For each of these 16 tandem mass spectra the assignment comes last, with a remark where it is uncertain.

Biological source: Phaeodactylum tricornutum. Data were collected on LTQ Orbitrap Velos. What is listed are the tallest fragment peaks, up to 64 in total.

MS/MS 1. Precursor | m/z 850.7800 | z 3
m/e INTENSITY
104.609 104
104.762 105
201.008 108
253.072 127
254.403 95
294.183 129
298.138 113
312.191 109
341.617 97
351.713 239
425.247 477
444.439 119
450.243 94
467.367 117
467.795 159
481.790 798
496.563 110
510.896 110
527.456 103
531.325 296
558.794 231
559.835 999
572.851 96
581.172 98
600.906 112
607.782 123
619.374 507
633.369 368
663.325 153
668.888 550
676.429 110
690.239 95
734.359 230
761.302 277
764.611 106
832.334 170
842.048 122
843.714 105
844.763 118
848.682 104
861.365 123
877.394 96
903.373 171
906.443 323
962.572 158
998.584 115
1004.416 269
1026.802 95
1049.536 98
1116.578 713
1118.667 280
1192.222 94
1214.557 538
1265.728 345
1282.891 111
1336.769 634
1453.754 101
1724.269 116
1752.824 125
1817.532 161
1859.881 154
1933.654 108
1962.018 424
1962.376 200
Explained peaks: 294.183 internal-PLT-H2O, 312.191 internal-PLT, 351.713 b3++, 425.247 b4++, 481.790 b5++, 531.325 b6++, 558.794 y11-H3PO4++, 559.835 b7++, 607.782 y11++, 633.369 b8++, 663.325 y6-H3PO4, 668.888 b9++, 734.359 y7-H3PO4, 761.302 y6, 832.334 y7, 844.763 precursor-H2O+++, 903.373 y8, 906.443 y9-H3PO4, 962.572 b5, 1004.416 y9, 1116.578 y11-H3PO4, 1118.667 b7, 1214.557 y11, 1265.728 b8, 1336.769 b9
Best candidate: [+304.2054]-LHFFLVGFAPLTAAGSQS[+79.9663]FR
Estimated probability: 0.70
Lower-ranked matches: [+304.2054]-LHFFLVGFAPLTAAGS[+79.9663]QSFR, 0.30
Measured neutral mass: 2549.318 Da

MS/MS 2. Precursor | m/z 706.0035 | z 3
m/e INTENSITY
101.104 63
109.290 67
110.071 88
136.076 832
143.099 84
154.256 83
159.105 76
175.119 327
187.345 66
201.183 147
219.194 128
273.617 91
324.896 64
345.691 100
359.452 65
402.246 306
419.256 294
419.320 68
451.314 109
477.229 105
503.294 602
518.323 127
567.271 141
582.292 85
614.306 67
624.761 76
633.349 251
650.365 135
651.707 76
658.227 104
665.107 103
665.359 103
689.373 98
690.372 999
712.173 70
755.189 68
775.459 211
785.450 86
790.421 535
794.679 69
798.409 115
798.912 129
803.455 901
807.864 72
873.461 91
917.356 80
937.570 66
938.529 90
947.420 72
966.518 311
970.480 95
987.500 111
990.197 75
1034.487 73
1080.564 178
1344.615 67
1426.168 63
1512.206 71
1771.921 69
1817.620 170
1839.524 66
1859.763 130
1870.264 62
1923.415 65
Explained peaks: 136.076 immonium Y, 175.119 y1, 402.246 y4, 419.256 b1, 503.294 y5, 518.323 b2, 633.349 b3, 650.365 y6, 689.373 y7-H2O, 690.372 b4, 775.459 a5, 785.450 b5-H2O, 790.421 y8-H3PO4, 803.455 b5, 938.529 a6, 966.518 b6, 1080.564 b7, 1344.615 b9-CH4SO
Best candidate: [+304.2054]-NVDGLYNM[+15.9949]T[+79.9663]GFTGAVR isolated at M+1
Estimated probability: 0.95
PTMs: an iTRAQ 8-plex tag on the N-terminus, oxidation on M8 and phosphorylation on T9
Calculated monoisotopic mass: 2113.9811 Da
Measured neutral mass: 2114.989 Da (M+1 peak)

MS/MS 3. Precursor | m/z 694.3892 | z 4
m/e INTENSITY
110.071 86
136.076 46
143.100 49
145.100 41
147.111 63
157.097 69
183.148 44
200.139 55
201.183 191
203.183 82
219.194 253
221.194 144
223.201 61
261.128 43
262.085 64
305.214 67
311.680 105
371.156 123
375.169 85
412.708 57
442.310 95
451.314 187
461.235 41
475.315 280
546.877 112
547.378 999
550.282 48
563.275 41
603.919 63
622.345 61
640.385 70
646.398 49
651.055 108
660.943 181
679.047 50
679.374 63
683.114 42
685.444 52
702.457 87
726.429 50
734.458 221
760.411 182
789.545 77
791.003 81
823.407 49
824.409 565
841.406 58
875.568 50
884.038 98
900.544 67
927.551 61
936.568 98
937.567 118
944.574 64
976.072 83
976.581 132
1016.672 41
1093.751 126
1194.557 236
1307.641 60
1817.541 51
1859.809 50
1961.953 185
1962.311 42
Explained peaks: 261.128 internal-LM[+15.9949], 262.085 internal-M[+15.9949]N, 305.214 cleaved tag, 371.156 internal-PSGE, 375.169 internal-IM[+15.9949]N, 442.310 y2++, 451.314 y1, 475.315 b2, 547.378 y4++, 603.919 y5++, 622.345 b3, 651.055 y12+++, 660.943 y6++, 702.457 y7-CH4SO++, 734.458 y7++, 760.411 b5-CH4SO, 791.003 y8++, 824.409 b5, 884.038 y10++, 927.551 y11++, 976.072 y12++, 976.581 y12++ isotope, 1093.751 y4, 1194.557 b9, 1307.641 b10
Best candidate: [+304.2054]-GLM[+15.9949]SDPSGEIM[+15.9949]NLPIK[+304.2054]K[+304.2054]
Estimated probability: 0.99
PTMs: an iTRAQ 8-plex tag on the N-terminus, oxidation on M3, oxidation on M11, an iTRAQ 8-plex tag on K16 and an iTRAQ 8-plex tag on K17
Calculated monoisotopic mass: 2773.5486 Da
Measured neutral mass: 2773.528 Da

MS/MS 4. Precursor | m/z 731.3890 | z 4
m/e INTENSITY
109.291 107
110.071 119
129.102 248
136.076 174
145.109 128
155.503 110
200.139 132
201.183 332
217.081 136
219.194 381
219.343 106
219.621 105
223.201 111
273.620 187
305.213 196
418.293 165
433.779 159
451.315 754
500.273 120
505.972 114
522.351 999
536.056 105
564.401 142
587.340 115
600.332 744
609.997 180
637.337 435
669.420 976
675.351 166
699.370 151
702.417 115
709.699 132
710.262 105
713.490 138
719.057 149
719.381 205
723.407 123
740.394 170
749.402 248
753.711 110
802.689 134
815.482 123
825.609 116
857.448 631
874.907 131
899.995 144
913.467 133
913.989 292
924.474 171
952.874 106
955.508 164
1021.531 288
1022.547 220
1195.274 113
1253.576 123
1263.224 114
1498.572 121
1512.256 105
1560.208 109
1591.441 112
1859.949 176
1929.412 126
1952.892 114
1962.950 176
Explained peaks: no assignments
Best candidate: unidentified
Measured neutral mass: 2921.527 Da

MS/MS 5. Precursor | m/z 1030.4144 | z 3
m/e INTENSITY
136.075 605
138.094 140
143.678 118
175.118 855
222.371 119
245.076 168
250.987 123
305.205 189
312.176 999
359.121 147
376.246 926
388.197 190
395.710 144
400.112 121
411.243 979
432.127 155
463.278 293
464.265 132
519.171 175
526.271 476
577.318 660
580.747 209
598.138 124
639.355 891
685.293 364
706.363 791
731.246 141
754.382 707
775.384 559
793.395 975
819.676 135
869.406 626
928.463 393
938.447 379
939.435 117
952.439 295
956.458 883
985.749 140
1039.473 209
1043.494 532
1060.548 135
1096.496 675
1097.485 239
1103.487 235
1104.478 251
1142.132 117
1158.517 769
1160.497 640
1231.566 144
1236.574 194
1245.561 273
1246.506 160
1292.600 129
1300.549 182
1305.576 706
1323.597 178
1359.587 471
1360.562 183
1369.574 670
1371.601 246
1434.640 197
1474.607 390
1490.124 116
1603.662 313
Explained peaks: no assignments
Best candidate: none found
Measured neutral mass: 3088.221 Da

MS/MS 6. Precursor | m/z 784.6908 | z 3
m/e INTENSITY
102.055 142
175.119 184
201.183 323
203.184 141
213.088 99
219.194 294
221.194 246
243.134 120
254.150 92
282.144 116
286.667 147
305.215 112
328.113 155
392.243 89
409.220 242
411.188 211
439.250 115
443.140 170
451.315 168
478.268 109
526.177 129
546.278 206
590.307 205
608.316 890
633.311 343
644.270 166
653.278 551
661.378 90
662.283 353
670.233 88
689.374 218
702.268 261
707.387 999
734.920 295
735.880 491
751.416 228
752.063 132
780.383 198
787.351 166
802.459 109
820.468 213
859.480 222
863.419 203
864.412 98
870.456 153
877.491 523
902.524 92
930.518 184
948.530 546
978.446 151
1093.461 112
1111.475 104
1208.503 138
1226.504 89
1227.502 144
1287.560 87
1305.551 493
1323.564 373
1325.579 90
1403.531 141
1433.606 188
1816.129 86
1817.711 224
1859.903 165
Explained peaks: 175.119 y1, 213.088 internal-PD, 305.215 cleaved tag, 328.113 internal-PDD, 392.243 b1, 409.220 y3, 443.140 internal-PDDD, 546.278 y4, 590.307 b3-H2O, 608.316 b3, 633.311 y5, 653.278 y11-H3PO4++, 689.374 b4-H2O, 702.268 y11++, 707.387 b4, 780.383 y6, 802.459 b5-H2O, 820.468 b5, 859.480 b6-H2O, 863.419 y7-H3PO4, 864.412 y7-H3PO4 isotope, 877.491 b6, 930.518 b7-H2O, 948.530 b7, 978.446 y8-H3PO4, 1093.461 y9-H3PO4, 1208.503 y10-H3PO4, 1305.551 y11-H3PO4, 1403.531 y11, 1433.606 y13-H3PO4
Best candidate: [+304.2054]-STDVLGAPDDDT[+79.9663]FSHSFR isolated at M+1
Estimated probability: 0.99
PTMs: an iTRAQ 8-plex tag on the N-terminus and phosphorylation on T12
Calculated monoisotopic mass: 2350.0421 Da
Measured neutral mass: 2351.051 Da (M+1 peak)

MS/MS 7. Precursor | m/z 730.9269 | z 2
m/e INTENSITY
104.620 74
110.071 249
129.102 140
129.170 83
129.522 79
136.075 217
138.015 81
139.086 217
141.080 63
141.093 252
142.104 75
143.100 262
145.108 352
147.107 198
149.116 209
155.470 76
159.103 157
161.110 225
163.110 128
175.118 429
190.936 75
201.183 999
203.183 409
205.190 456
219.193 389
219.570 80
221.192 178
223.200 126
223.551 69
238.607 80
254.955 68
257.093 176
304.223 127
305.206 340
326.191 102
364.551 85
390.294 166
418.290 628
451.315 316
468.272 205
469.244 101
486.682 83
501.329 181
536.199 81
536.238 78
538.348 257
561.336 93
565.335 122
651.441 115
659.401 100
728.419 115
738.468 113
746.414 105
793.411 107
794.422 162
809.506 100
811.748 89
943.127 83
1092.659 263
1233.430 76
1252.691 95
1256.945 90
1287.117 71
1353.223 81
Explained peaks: 390.294 a1, 418.290 b1, 451.315 y1, 501.329 b2-CH4SO, 538.348 y2, 565.335 b2, 651.441 y3, 659.401 b4-CH4SO, 738.468 y4, 809.506 y5
Best candidate: [+304.2054]-LM[+15.9949]SASLSK[+304.2054]
Estimated probability: 0.99
PTMs: an iTRAQ 8-plex tag on the N-terminus, oxidation on M2 and an iTRAQ 8-plex tag on K8
Calculated monoisotopic mass: 1459.8530 Da
Measured neutral mass: 1459.839 Da

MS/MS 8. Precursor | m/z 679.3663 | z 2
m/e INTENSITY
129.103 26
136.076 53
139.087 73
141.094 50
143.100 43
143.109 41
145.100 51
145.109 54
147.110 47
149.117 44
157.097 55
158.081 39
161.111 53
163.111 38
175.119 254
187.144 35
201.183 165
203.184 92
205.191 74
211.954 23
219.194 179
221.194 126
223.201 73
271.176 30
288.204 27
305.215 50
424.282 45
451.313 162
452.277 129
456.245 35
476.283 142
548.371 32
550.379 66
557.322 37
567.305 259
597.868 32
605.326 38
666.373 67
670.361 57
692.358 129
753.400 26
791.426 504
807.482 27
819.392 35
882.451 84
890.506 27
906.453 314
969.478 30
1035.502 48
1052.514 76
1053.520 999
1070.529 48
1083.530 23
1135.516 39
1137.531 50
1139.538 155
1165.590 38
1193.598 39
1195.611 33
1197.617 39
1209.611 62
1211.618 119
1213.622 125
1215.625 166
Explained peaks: 175.119 y1, 271.176 y2-NH3, 288.204 y2, 305.215 cleaved tag, 424.282 a1, 452.277 b1, 476.283 y4, 567.305 b2, 605.326 y5, 666.373 b3, 670.361 precursor-H2O++, 692.358 y6, 791.426 y7, 882.451 b5, 906.453 y8, 969.478 b6, 1052.514 b7-H2O, 1070.529 b7
Best candidate: [+304.2054]-FDVSESTIR
Estimated probability: 0.99
PTMs: an iTRAQ 8-plex tag on the N-terminus
Calculated monoisotopic mass: 1356.7192 Da
Measured neutral mass: 1356.718 Da

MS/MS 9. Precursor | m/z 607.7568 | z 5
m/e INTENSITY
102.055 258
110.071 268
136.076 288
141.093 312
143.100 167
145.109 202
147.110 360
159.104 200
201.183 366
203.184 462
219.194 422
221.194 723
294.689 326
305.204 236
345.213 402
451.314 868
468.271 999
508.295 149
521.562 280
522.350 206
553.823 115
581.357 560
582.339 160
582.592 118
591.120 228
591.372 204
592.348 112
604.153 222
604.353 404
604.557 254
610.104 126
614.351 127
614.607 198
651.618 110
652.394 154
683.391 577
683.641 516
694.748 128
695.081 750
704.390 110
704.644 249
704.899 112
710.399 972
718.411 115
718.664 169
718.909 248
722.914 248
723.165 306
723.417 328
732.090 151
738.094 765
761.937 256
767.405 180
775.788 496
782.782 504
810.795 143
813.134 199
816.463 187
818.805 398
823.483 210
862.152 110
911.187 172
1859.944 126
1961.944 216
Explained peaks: 102.055 immonium E, 110.071 immonium H, 136.076 immonium Y, 294.689 y2++, 345.213 y3++, 451.314 y1, 468.271 b1, 508.295 y9+++, 581.357 b2, 591.372 internal-K[+304.2054]GT, 604.153 precursor-H2O^5, 604.353 precursor-NH3^5, 604.557 precursor-NH3^5 isotope, 652.394 y10+++, 695.081 y12+++, 710.399 b3, 738.094 y13+++, 761.937 y9++, 775.788 y14+++, 782.782 b14+++, 816.463 b15+++, 818.805 y15+++, 823.483 b4, 862.152 b16+++
Best candidate: [+304.2054]-YIEIEGAK[+304.2054]GGK[+304.2054]GTETHK[+304.2054]
Estimated probability: 0.99
PTMs: an iTRAQ 8-plex tag on the N-terminus, an iTRAQ 8-plex tag on K8, an iTRAQ 8-plex tag on K11 and an iTRAQ 8-plex tag on K17
Calculated monoisotopic mass: 3033.7534 Da
Measured neutral mass: 3033.748 Da

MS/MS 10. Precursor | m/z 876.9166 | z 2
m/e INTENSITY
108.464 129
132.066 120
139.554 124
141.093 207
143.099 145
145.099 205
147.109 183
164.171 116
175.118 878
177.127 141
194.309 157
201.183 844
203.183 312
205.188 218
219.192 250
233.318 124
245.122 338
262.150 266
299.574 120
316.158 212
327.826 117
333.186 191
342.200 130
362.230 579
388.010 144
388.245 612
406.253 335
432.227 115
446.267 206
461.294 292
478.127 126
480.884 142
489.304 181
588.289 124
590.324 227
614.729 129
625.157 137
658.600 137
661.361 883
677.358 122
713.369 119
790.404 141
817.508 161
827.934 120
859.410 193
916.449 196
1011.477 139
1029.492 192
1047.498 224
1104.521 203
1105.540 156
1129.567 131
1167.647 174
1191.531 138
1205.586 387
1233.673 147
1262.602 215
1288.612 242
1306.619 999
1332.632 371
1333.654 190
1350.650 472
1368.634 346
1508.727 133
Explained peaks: 175.118 y1, 245.122 y2-NH3, 262.150 y2, 316.158 y3-NH3, 333.186 y3, 406.253 b1, 446.267 y4, 590.324 y6, 661.361 y7, 790.404 y8, 827.934 precursor-H3PO4++, 1047.498 y11-H3PO4
Best candidate: [+304.2054]-TTTSTS[+79.9663]EAGSLASR
Estimated probability: 0.55
Lower-ranked matches: [+304.2054]-TTTS[+79.9663]TSEAGSLASR, 0.20; [+304.2054]-TTTST[+79.9663]SEAGSLASR, 0.05; [+304.2054]-TT[+79.9663]TSTSEAGSLASR, 0.05
Measured neutral mass: 1751.819 Da

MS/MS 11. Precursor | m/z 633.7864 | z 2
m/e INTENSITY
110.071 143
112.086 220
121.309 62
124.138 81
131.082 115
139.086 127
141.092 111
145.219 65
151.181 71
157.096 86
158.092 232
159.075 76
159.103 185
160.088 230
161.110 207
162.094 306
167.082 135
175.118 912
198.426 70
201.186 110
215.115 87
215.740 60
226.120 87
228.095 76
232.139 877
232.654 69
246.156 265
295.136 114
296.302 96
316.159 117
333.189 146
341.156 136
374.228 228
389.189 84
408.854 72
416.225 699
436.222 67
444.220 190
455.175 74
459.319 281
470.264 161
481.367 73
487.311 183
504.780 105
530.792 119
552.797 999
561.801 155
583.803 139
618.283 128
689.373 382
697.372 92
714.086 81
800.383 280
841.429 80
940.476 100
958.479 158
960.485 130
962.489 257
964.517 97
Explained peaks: 112.086 immonium R-NH3, 158.092 y1-NH3, 175.118 y1, 246.156 y2, 316.159 y3-NH3, 333.189 y3, 389.189 y7-H2O++, 416.225 y4-CH4SO, 444.220 a1, 487.311 b2-H3PO4, 618.283 y6-CH4SO, 689.373 b4-H3PO4
Best candidate: [+304.2054]-S[+79.9663]ISDM[+15.9949]SAR
Estimated probability: 0.90
Lower-ranked matches: [+304.2054]-SIS[+79.9663]DM[+15.9949]SAR, 0.10
PTMs: an iTRAQ 8-plex tag on the N-terminus, phosphorylation on S1 and oxidation on M5
Calculated monoisotopic mass: 1265.5630 Da
Measured neutral mass: 1265.558 Da

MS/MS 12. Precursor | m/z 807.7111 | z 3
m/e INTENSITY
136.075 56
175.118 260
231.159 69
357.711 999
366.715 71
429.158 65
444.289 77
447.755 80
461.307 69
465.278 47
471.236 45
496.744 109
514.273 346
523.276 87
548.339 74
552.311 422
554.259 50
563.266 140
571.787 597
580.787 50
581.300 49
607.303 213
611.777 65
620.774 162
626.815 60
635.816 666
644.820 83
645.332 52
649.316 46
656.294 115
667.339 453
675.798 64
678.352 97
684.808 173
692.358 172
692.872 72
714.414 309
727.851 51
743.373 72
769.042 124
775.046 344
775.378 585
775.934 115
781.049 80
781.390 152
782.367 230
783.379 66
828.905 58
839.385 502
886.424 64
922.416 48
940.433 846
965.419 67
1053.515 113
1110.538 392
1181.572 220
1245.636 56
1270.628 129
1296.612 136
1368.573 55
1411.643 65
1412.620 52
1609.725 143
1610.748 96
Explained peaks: no assignments
Best candidate: no confident match
Measured neutral mass: 2420.111 Da

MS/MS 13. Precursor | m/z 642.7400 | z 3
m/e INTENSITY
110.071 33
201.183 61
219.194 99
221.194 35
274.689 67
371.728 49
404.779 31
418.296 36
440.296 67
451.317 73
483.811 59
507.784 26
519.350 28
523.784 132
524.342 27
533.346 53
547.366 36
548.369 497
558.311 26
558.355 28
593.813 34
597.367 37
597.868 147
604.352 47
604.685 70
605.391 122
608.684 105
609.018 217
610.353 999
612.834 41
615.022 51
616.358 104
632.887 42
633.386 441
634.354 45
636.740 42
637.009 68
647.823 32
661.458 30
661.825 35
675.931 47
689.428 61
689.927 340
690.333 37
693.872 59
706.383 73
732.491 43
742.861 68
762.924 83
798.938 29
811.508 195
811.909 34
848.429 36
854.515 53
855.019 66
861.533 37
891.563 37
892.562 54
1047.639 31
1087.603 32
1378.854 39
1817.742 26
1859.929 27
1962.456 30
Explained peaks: 274.689 y2++, 404.779 b2++, 440.296 b3++, 451.317 y1, 483.811 b4++, 533.346 b5++, 548.369 y2, 597.868 b6++, 633.386 b7++, 636.740 precursor-H2O+++, 661.458 y3, 689.927 b8++, 732.491 y4, 861.533 y5, 1047.639 y7, 1378.854 b8
Best candidate: [+304.2054]-K[+304.2054]AASVEALPK[+304.2054]
Estimated probability: 0.99
PTMs: an iTRAQ 8-plex tag on the N-terminus, an iTRAQ 8-plex tag on K1 and an iTRAQ 8-plex tag on K10
Calculated monoisotopic mass: 1925.2078 Da
Measured neutral mass: 1925.198 Da

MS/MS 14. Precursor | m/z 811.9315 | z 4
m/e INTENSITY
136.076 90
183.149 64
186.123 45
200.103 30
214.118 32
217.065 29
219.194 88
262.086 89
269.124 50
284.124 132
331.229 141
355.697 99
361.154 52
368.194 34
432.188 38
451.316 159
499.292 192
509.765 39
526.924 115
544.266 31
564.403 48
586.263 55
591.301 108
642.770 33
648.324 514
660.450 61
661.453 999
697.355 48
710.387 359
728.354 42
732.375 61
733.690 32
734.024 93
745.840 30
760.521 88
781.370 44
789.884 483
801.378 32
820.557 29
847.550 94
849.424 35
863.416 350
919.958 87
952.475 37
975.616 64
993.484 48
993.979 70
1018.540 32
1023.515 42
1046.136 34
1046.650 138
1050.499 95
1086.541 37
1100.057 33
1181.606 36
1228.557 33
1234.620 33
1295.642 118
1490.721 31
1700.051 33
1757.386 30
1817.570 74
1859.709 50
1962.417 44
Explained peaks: no assignments
Best candidate: unknown
Measured neutral mass: 3243.697 Da

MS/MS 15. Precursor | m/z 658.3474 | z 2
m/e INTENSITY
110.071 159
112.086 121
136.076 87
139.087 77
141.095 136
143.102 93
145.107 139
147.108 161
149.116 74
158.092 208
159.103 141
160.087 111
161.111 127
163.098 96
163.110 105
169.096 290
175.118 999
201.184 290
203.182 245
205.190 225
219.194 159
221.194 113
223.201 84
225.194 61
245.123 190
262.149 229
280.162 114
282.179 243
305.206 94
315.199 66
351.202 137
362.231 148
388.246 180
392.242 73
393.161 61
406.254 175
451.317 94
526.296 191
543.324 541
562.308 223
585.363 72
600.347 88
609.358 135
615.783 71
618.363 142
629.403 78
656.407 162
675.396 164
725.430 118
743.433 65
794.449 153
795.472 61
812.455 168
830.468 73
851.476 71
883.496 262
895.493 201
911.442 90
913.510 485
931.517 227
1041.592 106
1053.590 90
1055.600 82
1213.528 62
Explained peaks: 112.086 immonium R-NH3, 158.092 y1-NH3, 175.118 y1, 245.123 y2-NH3, 262.149 y2, 282.179 internal-LPA, 406.254 b1, 526.296 y5-NH3, 543.324 y5, 562.308 b3-H3PO4, 609.358 precursor-H3PO4++, 656.407 y6, 675.396 b4-H3PO4, 725.430 y7-H3PO4, 812.455 y8-H3PO4
Best candidate: [+304.2054]-TSS[+79.9663]LPAISR
Estimated probability: 0.50
Lower-ranked matches: [+304.2054]-TS[+79.9663]SLPAISR, 0.35; [+304.2054]-T[+79.9663]SSLPAISR, 0.15
Measured neutral mass: 1314.680 Da

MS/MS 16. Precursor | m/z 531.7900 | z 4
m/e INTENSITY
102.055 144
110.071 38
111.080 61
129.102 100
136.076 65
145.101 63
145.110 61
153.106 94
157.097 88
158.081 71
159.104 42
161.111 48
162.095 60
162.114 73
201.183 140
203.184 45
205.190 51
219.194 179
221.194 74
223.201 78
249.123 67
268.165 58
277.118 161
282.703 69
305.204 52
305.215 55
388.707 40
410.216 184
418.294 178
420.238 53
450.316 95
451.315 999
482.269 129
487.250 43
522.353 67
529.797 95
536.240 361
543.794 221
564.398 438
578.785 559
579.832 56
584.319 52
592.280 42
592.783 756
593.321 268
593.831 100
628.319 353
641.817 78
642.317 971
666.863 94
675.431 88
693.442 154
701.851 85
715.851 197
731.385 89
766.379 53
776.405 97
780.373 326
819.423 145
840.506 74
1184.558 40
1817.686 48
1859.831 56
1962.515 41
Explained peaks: no assignments
Best candidate: unassigned
Measured neutral mass: 2123.131 Da